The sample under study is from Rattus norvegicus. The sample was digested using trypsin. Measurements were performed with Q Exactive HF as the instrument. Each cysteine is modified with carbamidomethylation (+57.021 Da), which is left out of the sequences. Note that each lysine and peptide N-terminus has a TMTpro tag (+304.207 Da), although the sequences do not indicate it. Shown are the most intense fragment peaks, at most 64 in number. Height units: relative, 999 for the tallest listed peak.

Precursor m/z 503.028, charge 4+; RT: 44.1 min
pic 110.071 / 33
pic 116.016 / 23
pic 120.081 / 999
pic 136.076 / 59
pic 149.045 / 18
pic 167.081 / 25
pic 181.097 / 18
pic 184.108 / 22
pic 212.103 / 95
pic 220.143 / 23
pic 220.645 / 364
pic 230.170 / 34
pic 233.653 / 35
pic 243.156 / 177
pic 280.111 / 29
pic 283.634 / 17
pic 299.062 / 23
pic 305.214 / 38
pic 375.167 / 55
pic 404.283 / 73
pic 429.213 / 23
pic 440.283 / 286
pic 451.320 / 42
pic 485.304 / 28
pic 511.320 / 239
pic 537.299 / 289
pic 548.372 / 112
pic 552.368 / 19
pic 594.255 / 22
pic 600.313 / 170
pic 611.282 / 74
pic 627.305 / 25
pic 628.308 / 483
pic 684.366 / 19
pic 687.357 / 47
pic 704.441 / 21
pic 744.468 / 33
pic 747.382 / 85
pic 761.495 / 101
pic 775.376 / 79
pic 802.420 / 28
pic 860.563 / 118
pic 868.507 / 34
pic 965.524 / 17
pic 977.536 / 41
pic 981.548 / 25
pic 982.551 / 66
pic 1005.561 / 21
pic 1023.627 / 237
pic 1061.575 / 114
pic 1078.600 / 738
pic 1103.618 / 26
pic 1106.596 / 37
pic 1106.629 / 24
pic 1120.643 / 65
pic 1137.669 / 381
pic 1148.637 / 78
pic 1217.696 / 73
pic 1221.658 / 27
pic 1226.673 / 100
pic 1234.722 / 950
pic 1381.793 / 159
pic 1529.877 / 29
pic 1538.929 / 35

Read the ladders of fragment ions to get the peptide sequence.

The neutral mass is 2008.083 Da for the 4+ precursor at m/z 503.028.

y series (read from the C-terminus; start 19.018, water plus a proton):
y1 451.320: +432.302 = K(+304.21)
y2 548.372: +97.052 = P
y4 761.495: +213.123 = a gap that could be G + R, or N + V
y5 860.563: +99.068 = V
y6 1023.627: +163.064 = Y
y7 1137.669: +114.042 = N
y8 1234.722: +97.053 = P
y9 1381.793: +147.071 = F
End of the y ladder to MH+: 627.30 = a gap that could be C(+57.02) + Y, after taking off the terminal +304.21

b ions: N-terminus first, starting mass one proton (1.007):
b2 628.308: +627.301 = a gap that could be C(+57.02) + Y, after taking off the terminal +304.21
b3 775.376: +147.068 = F

What the steps support is {627.301}FPNYV{213.123}PK; they leave the rest open.

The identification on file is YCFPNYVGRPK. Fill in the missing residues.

The gap of 627.301 is (tmtpro)-YC(cam), calculated 627.301.
The gap of 213.123 is GR, calculated 213.123.
Calculated mass 2008.085 Da; observed 2008.083 Da.

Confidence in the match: firm, 99%
Fragment ions:
- 451.320: y1
- 548.372: y2
- 761.495: y4
- 860.563: y5
- 1023.627: y6
- 1137.669: y7
- 1234.722: y8
- 1381.793: y9
- 628.308: b2
- 775.376: b3
- 744.468: y4-NH3
- 1120.643: y7-NH3
- 1217.696: y8-NH3
- 440.283: a1
- 600.313: a2
- 747.382: a3
- 184.108: internal PN-CO
- 212.103: internal PN
- 375.167: internal PNY
- 687.357: internal PNYVGR
- 120.081: Imm-F
- 136.076: Imm-Y
- 305.214: cleaved tag